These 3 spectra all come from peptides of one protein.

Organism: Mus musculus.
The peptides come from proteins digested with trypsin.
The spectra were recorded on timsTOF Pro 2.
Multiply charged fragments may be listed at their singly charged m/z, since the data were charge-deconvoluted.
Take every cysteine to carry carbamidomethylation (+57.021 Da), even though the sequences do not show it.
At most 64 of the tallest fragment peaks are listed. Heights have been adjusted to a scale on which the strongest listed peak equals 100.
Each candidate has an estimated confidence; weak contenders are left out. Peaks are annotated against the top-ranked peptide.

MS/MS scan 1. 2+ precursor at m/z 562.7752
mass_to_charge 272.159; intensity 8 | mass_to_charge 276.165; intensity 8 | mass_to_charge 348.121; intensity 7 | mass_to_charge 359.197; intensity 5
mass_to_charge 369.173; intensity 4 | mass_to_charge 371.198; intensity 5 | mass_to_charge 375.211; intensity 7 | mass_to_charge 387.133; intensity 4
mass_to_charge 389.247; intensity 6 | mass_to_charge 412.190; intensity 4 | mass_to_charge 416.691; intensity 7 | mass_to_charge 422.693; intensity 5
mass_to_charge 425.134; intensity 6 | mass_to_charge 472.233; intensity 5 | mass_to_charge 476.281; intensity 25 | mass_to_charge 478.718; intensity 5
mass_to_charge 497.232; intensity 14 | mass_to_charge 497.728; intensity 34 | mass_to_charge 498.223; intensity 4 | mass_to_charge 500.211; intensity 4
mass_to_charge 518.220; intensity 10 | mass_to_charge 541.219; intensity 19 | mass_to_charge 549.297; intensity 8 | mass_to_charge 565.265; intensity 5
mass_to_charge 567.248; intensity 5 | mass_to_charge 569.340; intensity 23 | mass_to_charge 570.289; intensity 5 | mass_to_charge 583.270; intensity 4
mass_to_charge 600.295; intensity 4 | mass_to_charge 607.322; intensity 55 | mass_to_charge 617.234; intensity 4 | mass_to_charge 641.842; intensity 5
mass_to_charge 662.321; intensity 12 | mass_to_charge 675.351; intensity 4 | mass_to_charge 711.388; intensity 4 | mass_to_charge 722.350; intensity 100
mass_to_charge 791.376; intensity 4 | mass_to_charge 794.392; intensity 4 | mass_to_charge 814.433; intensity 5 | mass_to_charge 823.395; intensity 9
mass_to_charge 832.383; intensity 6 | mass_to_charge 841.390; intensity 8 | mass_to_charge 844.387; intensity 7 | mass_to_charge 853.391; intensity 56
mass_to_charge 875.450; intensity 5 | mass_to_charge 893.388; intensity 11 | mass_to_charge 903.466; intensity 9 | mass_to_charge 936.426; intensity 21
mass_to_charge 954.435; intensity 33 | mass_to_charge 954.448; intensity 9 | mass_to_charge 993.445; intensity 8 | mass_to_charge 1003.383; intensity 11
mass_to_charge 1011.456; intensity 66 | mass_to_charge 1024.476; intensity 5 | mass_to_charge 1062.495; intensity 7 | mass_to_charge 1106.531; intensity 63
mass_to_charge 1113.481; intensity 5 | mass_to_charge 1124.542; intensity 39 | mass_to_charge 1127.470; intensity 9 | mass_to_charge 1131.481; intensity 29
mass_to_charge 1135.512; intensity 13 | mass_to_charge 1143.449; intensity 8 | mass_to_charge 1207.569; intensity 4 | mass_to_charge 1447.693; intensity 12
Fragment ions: b3 272.159; y2 276.165; int(TMD) 348.121; y3 389.247; y4 476.281; y9-18^2+ 497.232; b5-18 500.211; b5 518.220; y5 607.322; y6 722.350; y7 853.391; y8-18 936.426; y8 954.435; y9-18 993.445; y9 1011.456; parent 1124.542
Candidate: LGTMDMSITR
Certainty: 99%
Other candidates: none

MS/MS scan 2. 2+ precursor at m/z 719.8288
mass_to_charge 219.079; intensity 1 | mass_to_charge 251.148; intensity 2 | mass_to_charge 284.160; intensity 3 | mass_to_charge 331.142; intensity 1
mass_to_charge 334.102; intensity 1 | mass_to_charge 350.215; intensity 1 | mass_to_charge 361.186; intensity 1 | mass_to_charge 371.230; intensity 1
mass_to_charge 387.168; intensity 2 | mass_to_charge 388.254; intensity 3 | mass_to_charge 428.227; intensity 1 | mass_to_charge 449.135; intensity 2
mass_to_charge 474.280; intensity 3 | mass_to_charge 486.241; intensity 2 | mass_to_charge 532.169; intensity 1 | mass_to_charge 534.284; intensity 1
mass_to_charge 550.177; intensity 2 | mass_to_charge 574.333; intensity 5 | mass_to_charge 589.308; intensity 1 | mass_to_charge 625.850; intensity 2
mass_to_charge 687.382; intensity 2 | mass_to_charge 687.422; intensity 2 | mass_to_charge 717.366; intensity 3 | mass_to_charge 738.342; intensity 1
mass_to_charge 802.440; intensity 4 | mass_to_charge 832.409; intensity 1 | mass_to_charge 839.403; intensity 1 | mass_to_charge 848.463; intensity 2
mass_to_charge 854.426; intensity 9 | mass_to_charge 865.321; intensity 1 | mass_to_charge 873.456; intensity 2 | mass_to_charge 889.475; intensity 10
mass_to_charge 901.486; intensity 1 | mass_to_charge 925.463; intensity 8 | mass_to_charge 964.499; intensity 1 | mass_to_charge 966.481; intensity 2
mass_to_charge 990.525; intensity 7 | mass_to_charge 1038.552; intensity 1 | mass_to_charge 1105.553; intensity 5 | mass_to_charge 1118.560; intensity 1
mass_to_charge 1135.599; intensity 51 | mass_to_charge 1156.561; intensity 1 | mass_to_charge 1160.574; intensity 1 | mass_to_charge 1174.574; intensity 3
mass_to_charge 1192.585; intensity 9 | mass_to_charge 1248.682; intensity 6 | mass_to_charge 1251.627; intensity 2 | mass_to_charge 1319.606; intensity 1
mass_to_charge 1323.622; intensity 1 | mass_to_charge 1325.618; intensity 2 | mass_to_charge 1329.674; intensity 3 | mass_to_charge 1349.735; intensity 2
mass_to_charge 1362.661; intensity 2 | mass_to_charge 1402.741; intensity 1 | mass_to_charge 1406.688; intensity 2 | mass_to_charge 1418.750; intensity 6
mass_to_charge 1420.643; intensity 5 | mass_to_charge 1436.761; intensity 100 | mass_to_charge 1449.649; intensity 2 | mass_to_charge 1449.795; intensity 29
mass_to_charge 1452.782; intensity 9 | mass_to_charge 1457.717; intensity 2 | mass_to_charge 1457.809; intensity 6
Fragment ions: a2 219.079; b3 334.102; y3-17 371.230; y3 388.254; b4 449.135; b5-18 532.169; b5 550.177; y4 574.333; y5 687.422; y6 802.440; b8 865.321; y7 889.475; y8 990.525; y9 1105.553; y10-18 1174.574; y10 1192.585; y11 1323.622
Candidate: DMSDTSDLWQIK
Certainty: 99%
Other candidates: none

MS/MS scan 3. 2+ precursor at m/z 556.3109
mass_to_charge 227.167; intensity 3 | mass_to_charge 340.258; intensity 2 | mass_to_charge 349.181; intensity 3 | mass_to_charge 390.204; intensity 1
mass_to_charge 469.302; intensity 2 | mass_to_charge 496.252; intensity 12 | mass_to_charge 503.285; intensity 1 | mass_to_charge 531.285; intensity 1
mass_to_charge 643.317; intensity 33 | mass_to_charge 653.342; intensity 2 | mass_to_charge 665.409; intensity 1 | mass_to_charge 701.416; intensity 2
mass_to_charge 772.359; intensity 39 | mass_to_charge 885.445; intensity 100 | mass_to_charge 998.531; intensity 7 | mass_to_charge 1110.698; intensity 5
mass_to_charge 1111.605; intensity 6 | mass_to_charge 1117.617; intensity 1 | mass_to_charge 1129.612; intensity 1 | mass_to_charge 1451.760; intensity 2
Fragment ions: b3 340.258; y3 349.181; b4 469.302; y4 496.252; int(ILEF) 503.285; y5 643.317; y6 772.359; y7 885.445; y8 998.531; parent 1111.605
Candidate: LILEFFSSR
Certainty: 99%
Other candidates: none

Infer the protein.
Anaphase-promoting complex subunit 1 (Anapc1, P53995).